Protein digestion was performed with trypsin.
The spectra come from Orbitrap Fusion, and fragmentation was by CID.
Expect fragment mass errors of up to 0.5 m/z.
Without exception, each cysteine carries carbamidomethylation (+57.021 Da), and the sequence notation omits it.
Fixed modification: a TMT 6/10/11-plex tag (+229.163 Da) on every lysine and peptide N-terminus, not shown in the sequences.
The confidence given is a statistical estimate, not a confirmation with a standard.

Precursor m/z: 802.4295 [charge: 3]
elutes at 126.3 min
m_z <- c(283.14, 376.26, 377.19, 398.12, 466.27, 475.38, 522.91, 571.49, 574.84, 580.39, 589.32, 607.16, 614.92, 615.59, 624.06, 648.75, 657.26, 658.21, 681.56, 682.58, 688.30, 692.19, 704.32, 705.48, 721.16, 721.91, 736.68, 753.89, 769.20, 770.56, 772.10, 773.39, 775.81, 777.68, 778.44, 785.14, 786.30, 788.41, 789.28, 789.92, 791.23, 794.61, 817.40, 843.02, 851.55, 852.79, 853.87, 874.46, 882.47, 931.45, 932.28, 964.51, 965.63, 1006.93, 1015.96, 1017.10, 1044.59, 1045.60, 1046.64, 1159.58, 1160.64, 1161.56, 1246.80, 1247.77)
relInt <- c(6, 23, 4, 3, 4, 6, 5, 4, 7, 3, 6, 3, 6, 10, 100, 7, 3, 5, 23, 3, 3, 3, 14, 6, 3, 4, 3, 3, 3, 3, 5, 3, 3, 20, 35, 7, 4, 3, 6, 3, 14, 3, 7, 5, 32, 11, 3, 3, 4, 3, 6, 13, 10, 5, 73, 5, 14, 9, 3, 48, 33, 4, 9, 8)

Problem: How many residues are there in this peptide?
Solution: 19 residues.

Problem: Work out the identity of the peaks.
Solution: y1 = 376.26; y1 13C = 377.19; y2 = 475.38; b9²⁺ = 522.91; b10²⁺ = 580.39; y3 = 589.32; y9²⁺ = 624.06; y10²⁺ = 681.56; b5 = 688.30; y4 = 704.32; y4 13C = 705.48; b14²⁺ = 777.68; b6 = 817.40; y5 or b15²⁺ = 851.55; b7 = 874.46; b8 = 931.45; y6 = 964.51; y6 13C = 965.63; b18²⁺ = 1015.96; b9 = 1044.59; b9 13C = 1045.60; b10 = 1159.58; b10 13C = 1160.64; y9 = 1246.80; y9 13C = 1247.77

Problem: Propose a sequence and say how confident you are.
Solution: VASSNEGGLDPGQLFDNVK
Assignment confidence: very strong